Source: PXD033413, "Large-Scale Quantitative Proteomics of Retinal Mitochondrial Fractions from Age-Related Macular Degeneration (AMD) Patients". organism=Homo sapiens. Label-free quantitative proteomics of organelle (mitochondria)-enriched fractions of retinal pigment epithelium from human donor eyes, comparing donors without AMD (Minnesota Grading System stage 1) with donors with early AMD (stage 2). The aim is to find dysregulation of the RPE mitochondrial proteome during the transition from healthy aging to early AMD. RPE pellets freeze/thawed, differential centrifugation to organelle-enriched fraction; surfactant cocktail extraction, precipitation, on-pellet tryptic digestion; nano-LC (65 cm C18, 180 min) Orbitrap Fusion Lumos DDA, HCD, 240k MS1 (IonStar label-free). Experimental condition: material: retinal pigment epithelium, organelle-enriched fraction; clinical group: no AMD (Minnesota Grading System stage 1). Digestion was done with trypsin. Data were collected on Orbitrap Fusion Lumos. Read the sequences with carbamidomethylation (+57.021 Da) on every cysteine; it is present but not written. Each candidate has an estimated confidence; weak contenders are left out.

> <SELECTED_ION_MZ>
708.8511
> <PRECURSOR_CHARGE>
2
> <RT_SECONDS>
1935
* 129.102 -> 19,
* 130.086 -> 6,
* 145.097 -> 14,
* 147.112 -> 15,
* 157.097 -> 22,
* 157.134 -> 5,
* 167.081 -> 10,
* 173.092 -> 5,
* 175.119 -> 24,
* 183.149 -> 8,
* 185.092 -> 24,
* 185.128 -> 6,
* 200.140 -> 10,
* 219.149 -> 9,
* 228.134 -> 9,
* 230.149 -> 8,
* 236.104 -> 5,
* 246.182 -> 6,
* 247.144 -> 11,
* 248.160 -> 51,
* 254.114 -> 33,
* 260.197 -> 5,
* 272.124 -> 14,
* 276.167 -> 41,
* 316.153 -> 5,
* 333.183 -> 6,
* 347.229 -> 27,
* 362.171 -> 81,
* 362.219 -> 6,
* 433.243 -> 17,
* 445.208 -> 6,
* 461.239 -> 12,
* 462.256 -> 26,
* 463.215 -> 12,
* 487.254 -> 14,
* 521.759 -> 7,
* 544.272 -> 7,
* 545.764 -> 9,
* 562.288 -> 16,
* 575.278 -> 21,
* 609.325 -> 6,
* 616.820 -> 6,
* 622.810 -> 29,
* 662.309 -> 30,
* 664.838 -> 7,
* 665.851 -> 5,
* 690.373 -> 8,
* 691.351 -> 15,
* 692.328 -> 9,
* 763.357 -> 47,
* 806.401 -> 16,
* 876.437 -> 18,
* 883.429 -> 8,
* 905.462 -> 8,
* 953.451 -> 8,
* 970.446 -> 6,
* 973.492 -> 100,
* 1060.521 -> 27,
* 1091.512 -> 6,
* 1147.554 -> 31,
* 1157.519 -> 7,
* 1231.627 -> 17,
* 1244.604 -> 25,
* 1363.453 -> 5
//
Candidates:
#1 TAPSSPLTSPSDTR (confident)
PTMs: none | Elemental formula: C58H97N17O24 | Precursor mass error: -1.1 ppm | Matched intensity: 50% | Cleavages seen: 10 of 13 | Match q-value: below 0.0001 | Protein: Testis-expressed protein 2 (TEX2, Q8IWB9) | Protein positions: 262-275 | Protein's organism: Homo sapiens
Fragment ions:
mz,ion
175.119,y1+
276.167,y2+
575.278,y5+
662.309,y6+
763.357,y7+
876.437,y8+
973.492,y9+
487.254,y9++
1060.521,y10+
1147.554,y11+
1244.604,y12+
622.810,y12++
173.092,b2+
521.759,y10-H2O++
145.097,a2+
157.097,int(PS-CO)
167.081,int(PS-H2O)
185.092,int(PS)
254.114,int(PSS-H2O)
272.124,int(PSS)